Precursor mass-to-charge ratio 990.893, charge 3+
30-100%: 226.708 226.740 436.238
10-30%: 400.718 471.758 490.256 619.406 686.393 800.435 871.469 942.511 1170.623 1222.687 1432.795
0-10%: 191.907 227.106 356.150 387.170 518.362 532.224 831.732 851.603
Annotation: 518.362 y3, 619.406 y4, 1222.687 y9, 1432.795 y11, 490.256 b2, 686.393 b4, 800.435 b6, 871.469 b7, 942.511 b8, 1170.623 b10, 356.150 int(PEE)
Likeliest peptide: [+229.1629]-EMPVGGAALDLVGVPLPEETFTAAK[+229.1629] 0.90
PTMs: a TMT 6/10/11-plex tag on the N-terminus and a TMT 6/10/11-plex tag on K25; Monoisotopic mass: 2969.6189 Da; Share of listed intensity explained: 38%; Cleavages seen: 10 of 24

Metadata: Organism: Arabidopsis thaliana. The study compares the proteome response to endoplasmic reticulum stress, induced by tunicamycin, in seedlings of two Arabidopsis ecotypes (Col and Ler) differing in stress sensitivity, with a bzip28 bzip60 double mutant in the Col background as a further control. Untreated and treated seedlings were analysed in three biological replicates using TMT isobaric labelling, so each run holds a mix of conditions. Recorded for this sample: material: whole seedlings. Cleavage enzyme: trypsin. MS/MS on Q Exactive, fragmentation by HCD.